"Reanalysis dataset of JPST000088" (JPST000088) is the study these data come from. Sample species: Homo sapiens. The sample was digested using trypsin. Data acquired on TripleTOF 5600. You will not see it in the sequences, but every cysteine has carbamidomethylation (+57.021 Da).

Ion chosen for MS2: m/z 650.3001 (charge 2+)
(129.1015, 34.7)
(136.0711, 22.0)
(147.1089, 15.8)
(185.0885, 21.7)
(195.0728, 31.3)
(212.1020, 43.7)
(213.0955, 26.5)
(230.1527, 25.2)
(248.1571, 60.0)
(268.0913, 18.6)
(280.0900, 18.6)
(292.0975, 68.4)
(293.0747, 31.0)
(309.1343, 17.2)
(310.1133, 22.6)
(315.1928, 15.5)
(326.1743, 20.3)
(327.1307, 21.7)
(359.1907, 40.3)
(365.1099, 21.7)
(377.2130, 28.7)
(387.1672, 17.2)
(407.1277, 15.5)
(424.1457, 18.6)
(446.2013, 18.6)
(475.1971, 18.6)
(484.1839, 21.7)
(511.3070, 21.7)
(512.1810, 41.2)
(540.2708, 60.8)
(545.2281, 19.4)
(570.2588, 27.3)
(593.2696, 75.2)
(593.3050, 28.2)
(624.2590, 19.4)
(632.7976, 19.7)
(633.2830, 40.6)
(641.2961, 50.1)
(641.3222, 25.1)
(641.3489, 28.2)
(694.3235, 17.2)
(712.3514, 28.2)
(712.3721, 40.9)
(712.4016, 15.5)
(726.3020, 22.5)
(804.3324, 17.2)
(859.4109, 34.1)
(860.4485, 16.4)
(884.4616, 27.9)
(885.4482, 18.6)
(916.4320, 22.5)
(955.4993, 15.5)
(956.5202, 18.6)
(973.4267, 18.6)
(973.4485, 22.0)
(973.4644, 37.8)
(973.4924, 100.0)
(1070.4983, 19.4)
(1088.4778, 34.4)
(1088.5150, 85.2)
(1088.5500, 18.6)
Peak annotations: 593.2696 = y11++; 540.2708 = y4; 248.1571 = y2; 641.2961 = parent-H2O++; 212.1020 = b2; 359.1907 = y3-H2O; 973.4644 = y9; 129.1015 = y1-H2O; 1088.4778 = y10; 859.4109 = y7; 195.0728 = b2-NH3; 712.3514 = y6; 230.1527 = y2-H2O; 641.3222 = y5; 916.4320 = y8; 327.1307 = b3; 1070.4983 = y10-H2O; 424.1457 = b5-NH3
Putative peptide: NPDGGFATYETK - 99%
Mods: none; Calculated mass: 1298.5779 Da; Precursor mass error: +6.0 ppm; Share of listed intensity explained: 37%; Backbone bonds with an ion: 9 of 11; Precursor neutral mass: 1298.586 Da